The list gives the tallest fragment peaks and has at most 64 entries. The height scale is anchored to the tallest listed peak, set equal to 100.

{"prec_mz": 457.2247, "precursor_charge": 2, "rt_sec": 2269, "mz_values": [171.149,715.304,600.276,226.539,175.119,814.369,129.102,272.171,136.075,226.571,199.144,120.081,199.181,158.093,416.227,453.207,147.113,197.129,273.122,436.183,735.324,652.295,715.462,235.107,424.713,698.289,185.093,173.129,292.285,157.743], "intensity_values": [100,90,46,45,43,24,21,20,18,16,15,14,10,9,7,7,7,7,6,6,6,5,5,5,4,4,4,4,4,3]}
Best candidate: VVDFYDR
Estimated confidence: 0.99
Not ruled out: none found
Mods: none
Chemical formula: C42H60N10O13
Monoisotopic mass: 912.4341 Da
Mass error: +0.8 ppm
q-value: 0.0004
Peaks accounted for: 175.119 -> y1, 453.207 -> y3, 600.276 -> y4, 715.304 -> y5, 814.369 -> y6, 199.144 -> b2, 158.093 -> y1-NH3, 273.122 -> y2-NH3, 436.183 -> y3-NH3, 171.149 -> a2, 120.081 -> imm. F, 136.075 -> imm. Y

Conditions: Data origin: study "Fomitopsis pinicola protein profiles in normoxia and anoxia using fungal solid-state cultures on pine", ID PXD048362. Material from Fomitopsis pinicola was analysed. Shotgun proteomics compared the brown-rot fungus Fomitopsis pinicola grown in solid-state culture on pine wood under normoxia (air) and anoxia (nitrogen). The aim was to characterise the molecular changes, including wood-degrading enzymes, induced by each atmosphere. Enzymatic digestion was performed using trypsin. The spectra were recorded on Orbitrap Exploris 480.